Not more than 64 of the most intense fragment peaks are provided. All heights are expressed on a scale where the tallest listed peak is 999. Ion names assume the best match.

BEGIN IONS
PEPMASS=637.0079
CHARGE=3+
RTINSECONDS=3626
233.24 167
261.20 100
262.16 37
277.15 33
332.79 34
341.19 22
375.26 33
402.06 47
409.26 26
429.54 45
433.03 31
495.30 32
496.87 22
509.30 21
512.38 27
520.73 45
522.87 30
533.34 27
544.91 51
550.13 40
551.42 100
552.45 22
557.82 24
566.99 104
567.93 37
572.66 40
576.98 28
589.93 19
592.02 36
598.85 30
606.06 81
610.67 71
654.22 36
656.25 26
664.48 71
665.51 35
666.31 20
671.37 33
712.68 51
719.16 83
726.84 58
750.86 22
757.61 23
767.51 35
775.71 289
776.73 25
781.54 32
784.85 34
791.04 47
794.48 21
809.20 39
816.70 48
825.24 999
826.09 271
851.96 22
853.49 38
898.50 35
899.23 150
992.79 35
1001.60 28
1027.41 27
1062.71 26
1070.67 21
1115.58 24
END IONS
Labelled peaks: y4 = 551.42; y5 +L = 664.48; y8 +REI = 1062.71; y12²⁺ = 775.71; y13²⁺ +V = 825.24; y14²⁺ +F = 898.50; b2 +LF = 261.20; b9²⁺ = 566.99; a2 = 233.24; y4 M+1 = 552.45; y5 M+1 = 665.51
Top hit: LFVNEEDREILYQIK [secure]
Modifications: none; Calculated mass: 1907.9993 Da; Backbone bonds with an ion: 7 of 14; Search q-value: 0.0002; Residues the ladder does not order: N4-D7, R8-E9, Y12-K15

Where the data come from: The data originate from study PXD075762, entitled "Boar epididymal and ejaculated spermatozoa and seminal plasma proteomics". The biological source of the sample is Sus scrofa domesticus. The sample: strain: Pietrain; material: epididymal spermatozoa; health: mature fertile; fraction: gel band 15; extract: SDS extraction, SDS-PAGE in-gel tryptic digest. Peptides were generated by digestion with trypsin. Spectra from LTQ Orbitrap Velos, fragmentation method CID. The fragment scans are low resolution (about ±0.5 m/z).